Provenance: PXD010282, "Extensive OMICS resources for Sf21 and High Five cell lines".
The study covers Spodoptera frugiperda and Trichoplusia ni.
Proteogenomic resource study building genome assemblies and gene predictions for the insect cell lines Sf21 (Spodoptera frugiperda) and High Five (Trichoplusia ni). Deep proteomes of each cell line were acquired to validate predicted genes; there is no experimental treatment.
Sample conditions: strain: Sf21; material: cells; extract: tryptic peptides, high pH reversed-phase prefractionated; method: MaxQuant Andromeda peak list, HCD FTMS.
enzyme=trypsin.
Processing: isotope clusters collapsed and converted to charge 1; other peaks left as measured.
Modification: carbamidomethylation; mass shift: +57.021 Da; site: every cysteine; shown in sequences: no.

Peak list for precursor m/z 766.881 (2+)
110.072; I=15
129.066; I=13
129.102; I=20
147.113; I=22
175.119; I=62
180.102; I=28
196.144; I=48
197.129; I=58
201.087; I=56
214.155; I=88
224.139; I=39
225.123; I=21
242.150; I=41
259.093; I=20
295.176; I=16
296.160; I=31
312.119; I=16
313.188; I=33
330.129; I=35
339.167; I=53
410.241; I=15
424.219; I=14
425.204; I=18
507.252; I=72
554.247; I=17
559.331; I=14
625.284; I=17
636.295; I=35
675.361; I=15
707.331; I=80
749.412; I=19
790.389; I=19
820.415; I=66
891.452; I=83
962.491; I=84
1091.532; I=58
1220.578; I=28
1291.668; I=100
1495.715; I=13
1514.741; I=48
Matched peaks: y1+ (175.12), y5+ (507.25), y6+ (636.30), y7+ (707.33), y8+ (820.42), y9+ (891.45), y10+ (962.49), y11+ (1091.53), y12+ (1220.58), b2+ (242.15), b3+ (313.19), b2-H2O+ (224.14), b2-NH3+ (225.12), b3-H2O+ (295.18), b3-NH3+ (296.16), b4-H2O+ (424.22), b4-NH3+ (425.20), b5-NH3+ (554.25), b6-NH3+ (625.28), a2+ (214.16), int. AE (201.09), int. EE (259.09), int. AEE-H2O (312.12), int. AEE (330.13)
Peptide matches:
1) QLAEEAALAEGSTSR	very high
Modified residues: none | Calculated mass: 1531.7478 Da | Explained intensity: 67% | Bond coverage: 10 of 14 | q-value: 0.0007 | Precursor neutral mass: 1531.747 Da | Stretches of unproven order: Q1-L2, G11-S14